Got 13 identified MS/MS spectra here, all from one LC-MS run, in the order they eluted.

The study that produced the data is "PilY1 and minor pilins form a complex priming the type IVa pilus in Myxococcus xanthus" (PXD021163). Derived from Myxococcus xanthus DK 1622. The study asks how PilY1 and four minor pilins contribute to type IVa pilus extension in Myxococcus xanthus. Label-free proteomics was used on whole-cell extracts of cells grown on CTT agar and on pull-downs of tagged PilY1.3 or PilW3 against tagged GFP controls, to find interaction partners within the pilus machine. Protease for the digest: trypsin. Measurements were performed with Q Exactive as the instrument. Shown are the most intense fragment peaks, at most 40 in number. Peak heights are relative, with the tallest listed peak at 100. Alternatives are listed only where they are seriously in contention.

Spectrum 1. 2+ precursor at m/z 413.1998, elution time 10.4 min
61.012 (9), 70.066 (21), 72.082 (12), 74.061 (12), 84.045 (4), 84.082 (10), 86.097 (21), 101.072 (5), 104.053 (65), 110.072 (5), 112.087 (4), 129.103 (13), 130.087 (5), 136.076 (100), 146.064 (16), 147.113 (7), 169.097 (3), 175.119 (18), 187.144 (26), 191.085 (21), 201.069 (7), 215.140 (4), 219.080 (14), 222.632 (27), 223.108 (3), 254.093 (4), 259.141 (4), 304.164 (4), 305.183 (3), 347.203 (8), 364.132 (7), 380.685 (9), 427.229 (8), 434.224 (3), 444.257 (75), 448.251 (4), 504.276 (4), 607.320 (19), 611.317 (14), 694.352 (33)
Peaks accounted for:
136.076	imm. Y
444.257	y4
104.053	imm. M
694.352	y6
222.632	y4²⁺
70.066	imm. P
191.085	a2
607.320	y5
175.119	y1
219.080	b2
74.061	imm. T
347.203	y3
427.229	y4-NH3
201.069	b2-H2O
364.132	b3-H2O
259.141	y2-NH3
304.164	y5²⁺
112.087	imm. R-NH3
169.097	int. PA
Leading candidate: MSYPATR (firm)
Elemental formula: C35H56N10O11S
Calculated mass: 824.3851 Da

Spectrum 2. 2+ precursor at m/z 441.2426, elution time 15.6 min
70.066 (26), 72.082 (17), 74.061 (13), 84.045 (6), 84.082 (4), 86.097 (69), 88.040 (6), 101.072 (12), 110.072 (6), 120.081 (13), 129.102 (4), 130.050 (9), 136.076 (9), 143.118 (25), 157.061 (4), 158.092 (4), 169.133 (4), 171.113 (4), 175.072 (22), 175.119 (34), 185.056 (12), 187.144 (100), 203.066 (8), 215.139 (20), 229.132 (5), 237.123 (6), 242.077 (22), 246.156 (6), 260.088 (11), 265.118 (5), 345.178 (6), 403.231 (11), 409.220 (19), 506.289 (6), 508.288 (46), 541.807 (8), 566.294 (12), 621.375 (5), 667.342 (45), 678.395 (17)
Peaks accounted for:
187.144	a2
86.097	imm. L/I
667.342	y5
175.119	y1
215.139	b2
72.082	imm. V
74.061	a1
566.294	y4
403.231	y3
136.076	imm. Y
84.045	imm. E-H2O
237.123	int. TY-CO
265.118	int. TY
158.092	y1-NH3
Leading candidate: TLTYVER (good)
Elemental formula: C39H64N10O13
Calculated mass: 880.4654 Da

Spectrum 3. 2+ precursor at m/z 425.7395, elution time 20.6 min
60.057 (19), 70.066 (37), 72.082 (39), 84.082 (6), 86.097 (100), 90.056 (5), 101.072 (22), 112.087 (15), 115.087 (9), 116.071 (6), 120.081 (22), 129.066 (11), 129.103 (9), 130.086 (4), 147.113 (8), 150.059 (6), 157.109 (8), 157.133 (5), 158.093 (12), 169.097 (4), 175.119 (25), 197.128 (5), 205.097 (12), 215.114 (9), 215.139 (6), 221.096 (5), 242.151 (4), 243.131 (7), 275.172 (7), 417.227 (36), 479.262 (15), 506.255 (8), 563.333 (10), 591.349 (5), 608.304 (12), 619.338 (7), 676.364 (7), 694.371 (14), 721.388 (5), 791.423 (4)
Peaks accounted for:
86.097	imm. L/I
417.227	precursor-NH3²⁺
175.119	y1
120.081	imm. F
112.087	imm. R-NH3
694.371	y6
158.093	y1-NH3
563.333	y5
215.114	y2-NH3
157.109	y1-H2O
506.255	b4
676.364	b6
619.338	b5
591.349	a5
Leading candidate: RMAFLGR (firm)
Elemental formula: C37H63N13O8S
Calculated mass: 849.4643 Da

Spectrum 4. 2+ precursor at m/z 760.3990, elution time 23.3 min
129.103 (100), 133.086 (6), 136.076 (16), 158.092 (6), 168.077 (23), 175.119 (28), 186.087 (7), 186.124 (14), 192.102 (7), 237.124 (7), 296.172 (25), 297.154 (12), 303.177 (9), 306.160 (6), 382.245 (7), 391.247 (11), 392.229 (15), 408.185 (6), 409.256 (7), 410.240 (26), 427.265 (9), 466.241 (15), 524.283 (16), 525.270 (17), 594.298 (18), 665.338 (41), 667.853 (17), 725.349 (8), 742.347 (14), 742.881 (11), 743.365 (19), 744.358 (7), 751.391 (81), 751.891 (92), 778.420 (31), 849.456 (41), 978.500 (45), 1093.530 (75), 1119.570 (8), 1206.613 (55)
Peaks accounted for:
751.891	precursor-NH3²⁺
751.391	precursor-H2O²⁺
1093.530	y9
1206.613	y10
978.500	y8
665.338	y5
849.456	y7
778.420	y6
175.119	y1
410.240	b4-NH3
296.172	b3-H2O
168.077	b2-H2O
594.298	y4
667.853	y11²⁺
525.270	b5-NH3
136.076	imm. Y
524.283	b5-H2O
466.241	y3
186.124	int. GK
297.154	b3-NH3
303.177	y2
427.265	b4
725.349	b7-NH3
186.087	b2
409.256	b4-H2O
158.092	a2
Leading candidate: QGKLDEALAQYQR (firm)
Elemental formula: C65H106N20O22
Calculated mass: 1518.7791 Da

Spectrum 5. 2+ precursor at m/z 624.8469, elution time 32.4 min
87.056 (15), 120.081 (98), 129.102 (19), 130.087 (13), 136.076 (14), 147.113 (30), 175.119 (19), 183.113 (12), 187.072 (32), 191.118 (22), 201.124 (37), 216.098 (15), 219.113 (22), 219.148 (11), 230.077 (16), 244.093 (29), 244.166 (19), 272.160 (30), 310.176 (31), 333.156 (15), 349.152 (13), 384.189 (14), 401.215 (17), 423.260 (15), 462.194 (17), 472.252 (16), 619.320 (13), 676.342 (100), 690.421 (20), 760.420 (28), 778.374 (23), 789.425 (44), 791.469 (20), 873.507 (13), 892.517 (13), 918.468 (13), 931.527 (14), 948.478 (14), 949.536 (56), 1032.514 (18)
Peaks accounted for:
949.536	y9
187.072	b2
310.176	y2
272.160	a3
147.113	y1
791.469	y7
690.421	y6
129.102	y1-H2O
423.260	y3
136.076	imm. Y
931.527	y9-H2O
892.517	y8
130.087	y1-NH3
Leading candidate: ADLGTTGPIIYK (firm)
Elemental formula: C57H93N13O18
Calculated mass: 1247.6762 Da

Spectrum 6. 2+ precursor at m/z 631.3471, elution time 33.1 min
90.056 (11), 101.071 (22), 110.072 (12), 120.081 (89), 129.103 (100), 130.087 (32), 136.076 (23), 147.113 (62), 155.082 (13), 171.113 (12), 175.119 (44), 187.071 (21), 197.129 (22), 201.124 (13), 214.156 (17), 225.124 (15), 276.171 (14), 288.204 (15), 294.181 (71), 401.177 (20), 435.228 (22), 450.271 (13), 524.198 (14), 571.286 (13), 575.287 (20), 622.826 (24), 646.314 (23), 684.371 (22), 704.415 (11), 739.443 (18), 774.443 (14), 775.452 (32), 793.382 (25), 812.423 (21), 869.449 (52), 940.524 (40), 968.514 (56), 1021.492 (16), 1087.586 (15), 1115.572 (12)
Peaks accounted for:
129.103	y1-H2O
120.081	imm. F
294.181	y2
147.113	y1
968.514	b9
869.449	b8
940.524	a9
130.087	y1-NH3
622.826	precursor-NH3²⁺
684.371	b6
435.228	b8²⁺
101.071	imm. Q
812.423	b7
401.177	b3
1087.586	y10-H2O
276.171	y2-H2O
571.286	b5
450.271	y4
1115.572	b10
171.113	int. LG
Leading candidate: REDLGLQGVFK (firm)
Elemental formula: C56H92N16O17
Calculated mass: 1260.6826 Da

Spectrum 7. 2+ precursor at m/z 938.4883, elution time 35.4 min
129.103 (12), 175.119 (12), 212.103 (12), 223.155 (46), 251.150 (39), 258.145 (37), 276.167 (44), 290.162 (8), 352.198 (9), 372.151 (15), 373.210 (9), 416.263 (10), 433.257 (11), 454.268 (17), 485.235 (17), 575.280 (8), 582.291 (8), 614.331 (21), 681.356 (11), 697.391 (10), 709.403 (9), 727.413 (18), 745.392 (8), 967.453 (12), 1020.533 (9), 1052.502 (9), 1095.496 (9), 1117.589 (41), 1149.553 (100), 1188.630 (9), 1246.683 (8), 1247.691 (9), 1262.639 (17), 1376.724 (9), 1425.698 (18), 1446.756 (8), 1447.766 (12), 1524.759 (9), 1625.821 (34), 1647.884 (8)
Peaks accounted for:
1149.553	y11
223.155	a2
251.150	b2
1625.821	y15
614.331	b5
727.413	b6
1425.698	y13
1262.639	y12
175.119	y1
433.257	b4-H2O
352.198	b3
1524.759	y14
709.403	b6-H2O
1052.502	y10
575.280	y11²⁺
Leading candidate: HITVYLPPGYTTAAESR (good)
Elemental formula: C85H130N22O26
Calculated mass: 1874.9527 Da

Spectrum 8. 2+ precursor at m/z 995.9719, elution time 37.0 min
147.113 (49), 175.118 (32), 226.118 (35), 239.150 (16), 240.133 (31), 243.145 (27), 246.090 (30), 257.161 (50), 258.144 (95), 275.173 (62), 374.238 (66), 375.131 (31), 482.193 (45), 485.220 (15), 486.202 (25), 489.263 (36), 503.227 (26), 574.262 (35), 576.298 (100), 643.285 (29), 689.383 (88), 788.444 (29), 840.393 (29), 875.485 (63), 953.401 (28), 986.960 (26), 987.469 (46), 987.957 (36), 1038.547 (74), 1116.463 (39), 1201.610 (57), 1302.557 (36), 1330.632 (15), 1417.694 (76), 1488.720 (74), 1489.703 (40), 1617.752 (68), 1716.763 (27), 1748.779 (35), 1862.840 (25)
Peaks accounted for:
576.298	y5
258.144	y2-NH3
689.383	y6
1417.694	y12
1488.720	y13
1038.547	y9
1617.752	y14
374.238	y3
875.485	y8
275.173	y2
1201.610	y10
257.161	y2-H2O
147.113	y1
987.469	precursor-NH3²⁺
1116.463	b9
489.263	y4
1302.557	b11
1748.779	y15
574.262	b5
226.118	b2-NH3
375.131	int. NME
246.090	int. NM
788.444	y7
643.285	b6-H2O
953.401	b8
243.145	b2
1716.763	b15
986.960	precursor-H2O²⁺
503.227	b4
486.202	b4-NH3
1862.840	y16
485.220	b4-H2O
1330.632	y11
Leading candidate: KNMEASEYYSVLSDVQK (firm)
Elemental formula: C86H135N21O31S
Calculated mass: 1989.9354 Da

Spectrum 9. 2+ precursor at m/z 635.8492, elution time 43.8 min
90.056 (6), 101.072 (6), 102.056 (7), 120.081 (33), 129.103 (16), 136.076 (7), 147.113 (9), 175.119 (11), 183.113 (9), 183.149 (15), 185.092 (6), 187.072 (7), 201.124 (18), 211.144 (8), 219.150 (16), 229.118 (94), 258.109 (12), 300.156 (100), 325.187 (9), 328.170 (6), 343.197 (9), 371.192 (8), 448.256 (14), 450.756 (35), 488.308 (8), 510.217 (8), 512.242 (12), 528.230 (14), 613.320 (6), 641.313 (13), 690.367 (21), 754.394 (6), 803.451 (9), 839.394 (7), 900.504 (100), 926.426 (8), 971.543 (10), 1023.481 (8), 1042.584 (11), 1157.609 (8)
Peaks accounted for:
300.156	b3
900.504	y8
229.118	b2
450.756	y8²⁺
690.367	y6
201.124	a2
129.103	y1-H2O
183.149	int. PL-CO
528.230	int. PLSDD
641.313	int. PLSDDL
258.109	int. DAA
1042.584	y10
971.543	y9
343.197	a4
803.451	y7
147.113	y1
211.144	int. PL
1157.609	y11
371.192	b4
488.308	y4
187.072	int. DA
Leading candidate: LDAAPLSDDLLK (firm)
Elemental formula: C56H95N13O20
Calculated mass: 1269.6816 Da

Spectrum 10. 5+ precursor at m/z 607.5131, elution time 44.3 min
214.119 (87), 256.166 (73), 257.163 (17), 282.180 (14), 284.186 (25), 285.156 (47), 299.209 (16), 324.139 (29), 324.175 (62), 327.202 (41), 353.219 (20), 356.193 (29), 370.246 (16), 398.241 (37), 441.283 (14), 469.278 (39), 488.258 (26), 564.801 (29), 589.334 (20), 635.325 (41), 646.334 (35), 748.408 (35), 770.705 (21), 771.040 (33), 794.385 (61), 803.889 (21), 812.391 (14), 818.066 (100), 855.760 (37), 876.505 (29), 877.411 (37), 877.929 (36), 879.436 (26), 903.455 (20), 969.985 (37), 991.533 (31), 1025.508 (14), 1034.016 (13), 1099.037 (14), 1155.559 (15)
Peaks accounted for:
818.066	y20³⁺
214.119	int. AAA
256.166	b3
794.385	y19³⁺
285.156	int. AAAA
327.202	b4
635.325	y5
469.278	b6
855.760	y21³⁺
969.985	y15²⁺
398.241	b5
748.408	y6
646.334	y10²⁺
771.040	y18³⁺ 13C
991.533	y8
876.505	y7
564.801	y9²⁺
488.258	y4
879.436	y22³⁺
803.889	y12²⁺
770.705	y18³⁺
299.209	a4
370.246	a5
1155.559	y18²⁺
1025.508	y16-NH3²⁺
441.283	a6
1034.016	y16²⁺
Leading candidate: LAAAAALAANEQGKFWEYHDKLFANQR (firm)
Elemental formula: C138H205N39O39
Calculated mass: 3032.5257 Da

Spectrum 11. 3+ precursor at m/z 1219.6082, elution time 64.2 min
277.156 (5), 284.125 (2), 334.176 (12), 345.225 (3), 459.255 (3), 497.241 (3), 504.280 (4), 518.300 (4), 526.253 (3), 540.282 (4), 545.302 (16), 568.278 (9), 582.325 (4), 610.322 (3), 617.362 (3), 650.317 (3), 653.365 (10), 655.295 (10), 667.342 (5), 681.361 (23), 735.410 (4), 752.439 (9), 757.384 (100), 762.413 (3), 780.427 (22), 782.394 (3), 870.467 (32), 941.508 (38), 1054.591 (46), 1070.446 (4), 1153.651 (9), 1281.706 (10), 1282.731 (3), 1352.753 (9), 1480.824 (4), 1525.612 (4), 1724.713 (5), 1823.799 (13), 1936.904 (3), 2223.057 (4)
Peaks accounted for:
757.384	y7
1054.591	y10
941.508	y9
870.467	y8
681.361	b6
780.427	b7
545.302	y5
334.176	b3
1281.706	y12
653.365	a6
655.295	int. PEGLEE
1352.753	y13
1153.651	y11
752.439	a7
277.156	int. YL
1480.824	y14
582.325	a5
497.241	b4
762.413	b7-H2O
610.322	b5
345.225	y3
526.253	int. PEGLE
284.125	int. PEG
Leading candidate: GYLYLAVPEGLEEPDEGESQQAQVLAIPDAEVAR (good)
Elemental formula: C161H250N40O57
Calculated mass: 3655.7894 Da

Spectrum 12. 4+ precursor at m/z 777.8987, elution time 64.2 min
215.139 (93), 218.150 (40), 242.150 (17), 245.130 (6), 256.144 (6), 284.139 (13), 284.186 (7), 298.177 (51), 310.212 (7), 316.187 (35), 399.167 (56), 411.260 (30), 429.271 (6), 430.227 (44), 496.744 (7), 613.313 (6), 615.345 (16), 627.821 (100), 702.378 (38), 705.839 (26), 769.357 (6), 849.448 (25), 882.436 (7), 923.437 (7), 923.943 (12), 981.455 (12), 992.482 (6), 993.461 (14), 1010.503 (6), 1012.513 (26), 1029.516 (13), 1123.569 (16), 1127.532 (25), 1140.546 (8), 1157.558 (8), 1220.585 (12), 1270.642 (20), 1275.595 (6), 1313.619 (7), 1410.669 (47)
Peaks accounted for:
215.139	b2
399.167	int. PWD
298.177	b3-H2O
1410.669	y12
430.227	y4
218.150	y2
702.378	y7
316.187	b3
411.260	b4-H2O
705.839	y12²⁺
1012.513	y9
1127.532	y10
849.448	y8
242.150	int. LQ
615.345	y6
284.139	int. PW
1313.619	y11
256.144	int. PW-CO
1275.595	y22-NH3²⁺
429.271	b4
245.130	int. FP
Leading candidate: TLTLLQTSDLHTNIFPWDYFSGKPDAK (good)
Elemental formula: C144H214N34O43
Calculated mass: 3107.5604 Da

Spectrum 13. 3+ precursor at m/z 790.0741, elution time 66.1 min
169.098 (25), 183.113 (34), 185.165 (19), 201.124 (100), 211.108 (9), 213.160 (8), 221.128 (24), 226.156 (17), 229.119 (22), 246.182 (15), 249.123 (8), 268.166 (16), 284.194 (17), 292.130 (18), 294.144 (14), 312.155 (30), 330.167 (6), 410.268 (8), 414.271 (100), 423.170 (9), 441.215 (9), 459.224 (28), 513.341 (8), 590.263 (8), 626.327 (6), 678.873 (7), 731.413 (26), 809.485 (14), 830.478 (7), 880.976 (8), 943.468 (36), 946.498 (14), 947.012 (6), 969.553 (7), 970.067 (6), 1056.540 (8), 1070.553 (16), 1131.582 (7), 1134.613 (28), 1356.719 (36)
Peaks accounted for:
414.271	y4
201.124	a2
312.155	b3-H2O
459.224	b4-H2O
731.413	y7
169.098	int. PA
221.128	int. TF-CO
229.119	b2
292.130	int. YQ
226.156	int. PK
268.166	int. VPA
1070.553	y18²⁺
246.182	y2
946.498	y16²⁺
211.108	b2-H2O
423.170	int. MYQ
249.123	int. TF
880.976	y15²⁺
513.341	y5
590.263	b5-H2O
1131.582	y10
678.873	y12²⁺
830.478	y8
626.327	int. PKDWV
330.167	b3
Leading candidate: EVTFMYQLPKDWVSMVPAVK (firm)
Elemental formula: C111H170N24O29S2
Calculated mass: 2367.2007 Da